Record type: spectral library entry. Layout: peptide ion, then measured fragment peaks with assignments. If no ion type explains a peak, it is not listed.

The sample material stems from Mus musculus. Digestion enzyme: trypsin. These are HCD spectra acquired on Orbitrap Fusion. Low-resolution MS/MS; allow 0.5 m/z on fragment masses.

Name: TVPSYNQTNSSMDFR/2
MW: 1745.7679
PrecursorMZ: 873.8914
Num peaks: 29
136.1 69 Y immonium
157.0 58 y1-H2O
173.2 241 a2
175.1 57 y1
201.0 83 b2
322.2 366 y2
437.1 46 y3
568.3 32 y4
600.4 33 y10(2+)
655.3 69 y5
742.2 82 y6
743.4 46 y6 isotope
774.0 999 y13(2+)
856.4 150 y7
857.3 79 y7 isotope
940.4 44 y8-NH3
957.5 216 y8
958.4 103 y8 isotope
1067.4 29 y9-H2O
1085.5 105 y9
1086.5 41 y9 isotope
1199.5 196 y10
1200.5 99 y10 isotope
1362.6 57 y11
1363.5 41 y11 isotope
1449.6 49 y12
1450.6 48 y12 isotope
1546.7 126 y13
1547.6 75 y13 isotope
Assignment confidence: 99%

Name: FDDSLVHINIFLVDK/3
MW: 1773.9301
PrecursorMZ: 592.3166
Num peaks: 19
120.2 999 F immonium
129.1 354 y1-H2O
147.1 319 y1
235.0 509 a2
262.1 421 y2
361.2 239 y3
378.0 99 b3
474.1 296 y4
549.8 240 y9(2+)
599.8 178 y10(2+)
621.3 129 y5
757.1 461 y13(2+)
814.3 329 b7 or y14(2+)
815.0 695 b14(2+)
848.4 236 y7
961.6 221 y8
1098.5 279 y9
1099.7 185 y9 isotope
1197.8 131 y10
Assignment confidence: 99%

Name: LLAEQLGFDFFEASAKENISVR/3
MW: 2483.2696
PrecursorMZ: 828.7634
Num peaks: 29
199.2 432 a2
227.1 355 b2
298.2 98 b3
361.3 86 y3
410.2 47 b4-NH3
427.3 88 b4
555.3 68 b5
588.3 48 y5
668.3 82 b6
676.1 55 y12(2+)
717.5 110 y6
749.5 85 y13(2+)
806.9 166 y14(2+)
880.4 97 y15(2+)
900.0 104 y16-H2O(2+)
909.1 999 y16(2+)
916.5 95 y8
965.7 617 y17(2+)
1003.4 194 y9
1020.7 217 y18-H2O(2+)
1029.7 209 y18(2+)
1074.6 193 y10
1094.1 230 y19(2+)
1129.8 469 y20(2+)
1203.6 151 y11
1204.7 47 y11 isotope
1350.8 91 y12
1351.7 59 y12 isotope
1497.7 49 y13
Assignment confidence: 99%

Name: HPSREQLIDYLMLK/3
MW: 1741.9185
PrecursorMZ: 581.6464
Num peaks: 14
129.0 633 y1-H2O
136.1 477 Y immonium
147.1 569 y1
260.1 399 y2
538.9 839 b9(2+)
575.6 276 prec-H2O(3+)
620.4 912 b10(2+)
676.9 379 b11(2+)
782.4 583 y6
803.6 999 y13(2+)
848.5 137 b7
961.5 167 b8
1076.5 116 b9
1239.6 116 b10
Assignment confidence: 99%

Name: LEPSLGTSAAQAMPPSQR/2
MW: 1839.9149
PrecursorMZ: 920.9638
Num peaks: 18
175.1 101 y1
243.1 107 b2
487.3 92 y4
540.3 73 b5
584.3 999 y5
585.3 225 y5 isotope
715.4 153 y6
786.4 151 y7
800.4 289 y16(2+)
914.5 167 y8
915.4 105 y8 isotope
985.5 336 y9
1056.4 114 y10
1143.6 137 y11
1244.7 120 y12
1301.6 332 y13
1302.7 146 y13 isotope
1598.7 105 y16
Assignment confidence: 99%